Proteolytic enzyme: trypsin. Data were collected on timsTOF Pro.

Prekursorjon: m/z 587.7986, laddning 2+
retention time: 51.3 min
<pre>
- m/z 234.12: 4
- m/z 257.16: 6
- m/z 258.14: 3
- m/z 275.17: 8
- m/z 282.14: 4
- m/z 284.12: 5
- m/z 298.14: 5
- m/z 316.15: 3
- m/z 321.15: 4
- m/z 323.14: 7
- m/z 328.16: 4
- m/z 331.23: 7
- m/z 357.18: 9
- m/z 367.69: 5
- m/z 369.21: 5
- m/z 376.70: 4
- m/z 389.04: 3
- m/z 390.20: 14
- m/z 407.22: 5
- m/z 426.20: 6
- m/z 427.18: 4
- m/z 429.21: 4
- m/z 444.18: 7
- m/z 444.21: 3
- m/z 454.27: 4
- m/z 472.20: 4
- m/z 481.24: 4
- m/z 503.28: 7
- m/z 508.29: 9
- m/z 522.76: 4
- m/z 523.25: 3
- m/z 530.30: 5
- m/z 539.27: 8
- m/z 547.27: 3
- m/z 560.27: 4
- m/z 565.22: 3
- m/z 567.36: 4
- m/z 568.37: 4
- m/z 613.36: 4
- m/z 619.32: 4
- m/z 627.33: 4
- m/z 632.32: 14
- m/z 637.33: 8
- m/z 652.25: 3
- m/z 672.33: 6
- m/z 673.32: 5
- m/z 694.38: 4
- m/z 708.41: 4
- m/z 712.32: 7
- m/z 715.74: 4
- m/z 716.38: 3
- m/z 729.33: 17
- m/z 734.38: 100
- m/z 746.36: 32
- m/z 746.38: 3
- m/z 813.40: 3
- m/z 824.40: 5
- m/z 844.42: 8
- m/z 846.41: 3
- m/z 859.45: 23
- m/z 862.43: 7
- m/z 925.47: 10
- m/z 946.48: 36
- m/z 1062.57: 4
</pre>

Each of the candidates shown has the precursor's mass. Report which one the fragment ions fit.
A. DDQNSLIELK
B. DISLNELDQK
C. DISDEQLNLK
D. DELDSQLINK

Select B (DISLNELDQK). Matched b and y ions per candidate: 1 for A, 9 for B, 4 for C and 1 for D.

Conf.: very strong
Fragment ions: y2-H2O = 257.16; y2-NH3 = 258.14; y2 = 275.17; b3-H2O = 298.14; b3 = 316.15; int. LNE = 357.18; y3 = 390.20; int. NELD = 472.20; y4 = 503.28; y9 2+ = 530.30; y5 = 632.32; y6-NH3 = 729.33; y6 = 746.36; y7 = 859.45; y8 = 946.48